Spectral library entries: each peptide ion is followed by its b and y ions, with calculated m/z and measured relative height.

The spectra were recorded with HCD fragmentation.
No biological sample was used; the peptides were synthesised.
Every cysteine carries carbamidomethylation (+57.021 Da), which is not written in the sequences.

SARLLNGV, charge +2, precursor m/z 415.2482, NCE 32
118.086;999[y1] 159.076;120[b2]
175.108;669[y2] 289.151;80[y3]
315.178;739[b3] 428.262;549[b4]
541.346;979[b5] 655.389;879[b6]
671.420;140[y6] 712.410;869[b7]

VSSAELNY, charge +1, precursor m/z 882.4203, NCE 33
182.081;130[y1] 187.108;390[b2]
274.140;240[b3] 296.124;709[y2]
345.177;430[b4] 409.208;170[y3]
474.219;999[b5] 538.251;50[y4]
587.304;350[b6] 701.346;120[b7]

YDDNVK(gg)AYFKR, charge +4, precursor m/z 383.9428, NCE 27
175.119;260[y1] 225.645;60[y3++]
279.098;230[b2] 303.214;180[y2]
307.176;140[y4++] 309.512;30[y6+++]
342.535;70[y7+++] 342.695;539[y5++]
394.124;250[b3] 418.891;30[y9+++]
450.282;569[y3] 457.233;60[y10+++]
463.764;999[y6++] 508.167;230[b4]
513.298;440[y7++] 570.320;250[y8++]
607.236;50[b5] 613.346;490[y4]
627.833;100[y9++] 684.383;699[y5]
926.521;100[y6]

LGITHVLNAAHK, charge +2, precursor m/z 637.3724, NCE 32
147.113;285[y1] 284.172;428[y2]
426.246;143[y4] 445.254;571[y8++]
495.778;714[y9++] 522.303;285[b5]
540.289;285[y5] 552.320;143[y10++]
564.320;285[b11++] 580.830;428[y11++]
621.372;428[b6] 653.373;856[y6]
734.456;143[b7] 752.441;714[y7]
889.500;571[y8] 919.536;285[b9]
990.548;999[y9]

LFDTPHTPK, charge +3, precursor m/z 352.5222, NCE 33
147.113;999[y1] 241.640;170[y4++]
244.166;729[y2] 290.166;430[y5++]
340.690;100[y6++] 345.213;519[y3]
482.272;270[y4] 579.325;589[y5]
680.373;230[y6] 795.400;270[y7]

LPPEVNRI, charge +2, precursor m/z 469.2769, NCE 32
211.144;100[b2] 364.208;260[y6++]
402.246;20[y3] 412.735;679[y7++]
501.314;80[y4] 630.357;80[y5]
727.410;999[y6] 824.462;40[y7]

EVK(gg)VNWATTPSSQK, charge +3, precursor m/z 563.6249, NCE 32
147.113;80[y1] 229.118;200[b2]
273.648;190[y5++] 275.171;40[y2]
324.172;20[y6++] 362.203;110[y3]
449.235;100[y4] 471.256;60[b3]
546.288;999[y5] 647.336;230[y6]
684.367;40[b5] 730.878;20[y12++]
748.384;689[y7] 819.421;240[y8]
941.484;30[b7] 1005.500;30[y9]
1119.543;30[y10]

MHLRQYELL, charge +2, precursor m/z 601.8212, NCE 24
132.102;36[y1] 245.186;143[y2]
269.107;155[b2] 374.229;12[y3]
382.191;48[b3] 415.211;36[b6++]
479.732;666[b7++] 536.274;999[b8++]
538.292;24[b4] 666.350;36[b5]
821.452;59[y6] 829.414;59[b6]
934.536;202[y7] 958.456;333[b7]
1071.540;95[b8]

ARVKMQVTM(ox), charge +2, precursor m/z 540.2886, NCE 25
166.053;859[y1] 228.146;60[b2]
267.101;999[y2] 327.214;40[b3]
366.169;180[y3] 407.242;280[b7++]
455.309;200[b4] 457.766;719[b8++]
494.228;70[y4] 586.349;170[b5]
625.268;60[y5] 714.408;330[b6]
753.363;40[y6] 813.476;939[b7]
852.432;80[y7] 914.524;410[b8]

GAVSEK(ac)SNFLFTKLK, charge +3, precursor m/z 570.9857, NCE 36
129.066;310[b2] 147.113;280[y1]
228.134;210[b3] 260.197;370[y2]
315.166;60[b4] 318.708;30[y5++]
388.292;300[y3] 489.340;519[y4]
505.805;10[y8++] 549.321;60[y9++]
614.314;10[b6] 634.374;380[y10++]
636.408;999[y5] 698.895;90[y11++]
742.411;420[y12++] 749.492;500[y6]
791.946;40[y13++] 896.560;300[y7]
962.458;30[b9] 1010.603;320[y8]
1097.635;749[y9] 1267.741;200[y10]

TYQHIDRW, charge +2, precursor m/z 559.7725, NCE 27
205.097;480[y1] 265.118;230[b2]
361.198;170[y2] 363.688;290[y5++]
393.177;120[b3] 427.717;320[y6++]
457.728;110[b7++] 476.225;350[y3]
509.249;290[y7++] 530.236;140[b4]
589.309;529[y4] 643.320;100[b5]
726.368;999[y5] 758.347;60[b6]
854.427;589[y6] 1017.490;30[y7]

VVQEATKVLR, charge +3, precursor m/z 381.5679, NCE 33
175.119;999[y1] 199.144;111[b2]
258.187;83[y4++] 288.203;333[y2]
308.711;97[y5++] 344.229;153[y6++]
387.271;611[y3] 472.780;194[y8++]
515.366;472[y4] 522.314;125[y9++]
616.414;597[y5] 687.451;902[y6]
816.494;888[y7] 944.552;153[y8]

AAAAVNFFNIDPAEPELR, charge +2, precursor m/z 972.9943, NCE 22
175.119;40[y1] 214.119;70[b3]
285.156;220[b4] 288.203;50[y2]
384.224;230[b5] 498.267;90[b6]
514.298;999[y4] 643.341;100[y5]
645.336;220[b7] 714.378;30[y6]
781.386;40[y13++] 792.404;130[b8]
811.431;799[y7] 830.920;50[y14++]
866.439;40[y15++] 901.957;40[y16++]
906.447;100[b9] 926.458;759[y8]
1019.531;380[b10] 1039.542;210[y9]
1134.558;320[b11] 1153.585;370[y10]
1300.653;500[y11] 1302.648;40[b13]
1431.690;330[b14] 1447.722;200[y12]
1561.765;420[y13] 1660.833;70[y14]
1770.870;20[b17]

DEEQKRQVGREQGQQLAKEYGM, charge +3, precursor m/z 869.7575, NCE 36
150.058;437[y1] 207.080;593[y2]
245.077;208[b2] 314.144;62[y5++]
370.143;270[y3] 374.119;94[b3]
393.691;10[b6++] 457.720;10[b7++]
499.186;31[y4] 502.178;31[b4]
507.254;21[b8++] 613.815;83[b10++]
627.281;208[y5] 678.337;94[b11++]
698.318;94[y6] 742.366;62[b12++]
769.375;31[y13++] 770.877;104[b13++]
811.402;31[y7] 834.906;395[b14++]
898.935;697[b15++] 939.460;31[y8]
955.477;552[b16++] 990.996;999[b17++]
1013.501;21[b8] 1055.043;531[b18++]
1119.565;229[b19++]